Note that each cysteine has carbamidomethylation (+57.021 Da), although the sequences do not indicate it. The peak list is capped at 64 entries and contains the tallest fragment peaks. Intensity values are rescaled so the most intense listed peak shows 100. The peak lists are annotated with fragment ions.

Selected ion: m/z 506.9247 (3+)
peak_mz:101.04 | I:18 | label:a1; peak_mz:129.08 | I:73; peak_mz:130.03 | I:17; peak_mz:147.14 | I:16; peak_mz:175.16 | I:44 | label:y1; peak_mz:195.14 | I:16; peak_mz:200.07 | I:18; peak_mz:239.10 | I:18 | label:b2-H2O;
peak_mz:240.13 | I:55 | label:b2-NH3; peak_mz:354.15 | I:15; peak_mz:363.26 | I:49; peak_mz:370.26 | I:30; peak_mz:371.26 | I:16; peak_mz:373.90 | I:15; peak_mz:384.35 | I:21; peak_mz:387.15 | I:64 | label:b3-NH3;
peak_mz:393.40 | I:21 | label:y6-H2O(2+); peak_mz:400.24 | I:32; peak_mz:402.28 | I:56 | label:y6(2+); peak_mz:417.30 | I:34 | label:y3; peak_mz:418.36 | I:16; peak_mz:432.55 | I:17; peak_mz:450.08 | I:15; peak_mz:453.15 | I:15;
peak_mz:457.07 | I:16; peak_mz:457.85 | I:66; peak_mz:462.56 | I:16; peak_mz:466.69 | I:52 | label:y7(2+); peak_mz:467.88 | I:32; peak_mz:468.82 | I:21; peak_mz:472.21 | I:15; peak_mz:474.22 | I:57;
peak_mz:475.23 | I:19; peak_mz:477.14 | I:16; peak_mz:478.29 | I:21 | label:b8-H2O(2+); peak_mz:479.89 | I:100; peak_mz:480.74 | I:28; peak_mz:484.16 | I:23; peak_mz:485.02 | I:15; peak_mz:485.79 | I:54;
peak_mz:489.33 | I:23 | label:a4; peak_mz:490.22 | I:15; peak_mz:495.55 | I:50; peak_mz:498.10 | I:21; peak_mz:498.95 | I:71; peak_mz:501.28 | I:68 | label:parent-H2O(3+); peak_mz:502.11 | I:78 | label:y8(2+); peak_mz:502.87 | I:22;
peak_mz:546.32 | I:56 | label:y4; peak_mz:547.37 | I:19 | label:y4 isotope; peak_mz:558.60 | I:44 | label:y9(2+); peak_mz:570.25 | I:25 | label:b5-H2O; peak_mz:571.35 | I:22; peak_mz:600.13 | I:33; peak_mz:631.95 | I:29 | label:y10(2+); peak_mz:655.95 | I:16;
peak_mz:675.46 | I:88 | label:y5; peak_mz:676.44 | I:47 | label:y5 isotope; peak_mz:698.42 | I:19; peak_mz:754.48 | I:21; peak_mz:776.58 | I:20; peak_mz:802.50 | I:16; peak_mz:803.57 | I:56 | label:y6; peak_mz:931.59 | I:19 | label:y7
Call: QQM[Oxidation]LAQKEELER
Chance of being right: 0.99
Modified residues: oxidation on M3 | Calculated monoisotopic mass: 1517.7508 Da | Precursor mass error: +1.0 ppm | Matched intensity: 44% | Backbone bonds with an ion: 9 of 11

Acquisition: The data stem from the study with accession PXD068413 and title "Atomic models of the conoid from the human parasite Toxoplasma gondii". Sampled organism(s): Toxoplasma gondii. Enzyme: trypsin. Data acquired on Orbitrap Eclipse. Expect fragment mass errors of up to 0.5 m/z.